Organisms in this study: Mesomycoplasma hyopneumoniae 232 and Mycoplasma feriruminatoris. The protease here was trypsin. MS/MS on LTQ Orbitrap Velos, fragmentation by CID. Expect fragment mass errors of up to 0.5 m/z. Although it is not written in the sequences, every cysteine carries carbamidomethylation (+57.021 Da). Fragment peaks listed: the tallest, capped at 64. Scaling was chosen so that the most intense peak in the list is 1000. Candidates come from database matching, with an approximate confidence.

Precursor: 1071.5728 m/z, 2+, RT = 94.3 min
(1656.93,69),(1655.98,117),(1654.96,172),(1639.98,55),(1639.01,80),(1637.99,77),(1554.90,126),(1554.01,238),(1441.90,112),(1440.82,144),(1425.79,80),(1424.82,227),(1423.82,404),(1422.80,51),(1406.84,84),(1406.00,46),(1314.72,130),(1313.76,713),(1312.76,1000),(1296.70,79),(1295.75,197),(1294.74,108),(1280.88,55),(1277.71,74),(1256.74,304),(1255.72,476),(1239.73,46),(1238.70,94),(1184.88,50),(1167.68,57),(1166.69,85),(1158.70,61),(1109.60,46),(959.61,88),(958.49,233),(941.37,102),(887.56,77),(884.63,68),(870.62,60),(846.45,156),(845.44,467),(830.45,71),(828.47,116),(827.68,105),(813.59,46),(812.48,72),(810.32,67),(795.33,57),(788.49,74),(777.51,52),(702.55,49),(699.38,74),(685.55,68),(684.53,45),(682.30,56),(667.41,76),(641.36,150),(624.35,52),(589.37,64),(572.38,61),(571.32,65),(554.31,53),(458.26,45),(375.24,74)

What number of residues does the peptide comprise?
19 amino acid residues.

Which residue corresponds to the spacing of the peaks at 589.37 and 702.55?
The two peaks differ by 113.18; this matches leucine or isoleucine (L/I), residue mass 113.08.

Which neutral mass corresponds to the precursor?
With 1.00728 as the proton mass, (m/z − 1.00728) × 2 = 2141.131 Da.

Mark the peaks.
375.24 = b(3) | 571.32 = b(5)-H2O | 589.37 = b(5) | 624.35 = y(5)-NH3 | 641.36 = y(5) | 684.53 = b(6)-H2O | 685.55 = b(6)-NH3 | 702.55 = b(6) | 777.51 = y(14)++ | 788.49 = y(6) | 812.48 = b(7)-H2O | 830.45 = b(7) | 845.44 = y(7) | 846.45 = y(7) iso1 | 870.62 = b(8)-NH3 | 884.63 = y(16)++ | 887.56 = b(8) | 941.37 = y(17)++ | 958.49 = y(8) | 959.61 = y(8) iso1 | 1158.70 = y(10) | 1166.69 = b(11)-H2O | 1184.88 = b(11) | 1238.70 = y(11)-NH3 | 1239.73 = y(11)-NH3 iso1 | 1255.72 = y(11) | 1256.74 = y(11) iso1 | 1280.88 = b(12)-NH3 | 1294.74 = y(12)-H2O | 1295.75 = y(12)-NH3 | 1296.70 = y(12)-NH3 iso1 | 1312.76 = y(12) | 1313.76 = y(12) iso1 | 1422.80 = y(13)-H2O | 1423.82 = y(13)-NH3 | 1424.82 = y(13)-NH3 iso1 | 1440.82 = y(13) | 1441.90 = y(13) iso1 | 1554.01 = y(14) | 1554.90 = y(14) iso1 | 1637.99 = y(15)-NH3 | 1639.01 = b(15) | 1639.98 = b(15) iso1 | 1654.96 = y(15) | 1655.98 = y(15) iso1

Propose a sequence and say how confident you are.
- FNILTLQGPSLIGFHNNEK (0.99)

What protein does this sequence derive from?
Lipoprotein (mhp377, Q600S7, Mesomycoplasma hyopneumoniae), residues 567 to 585.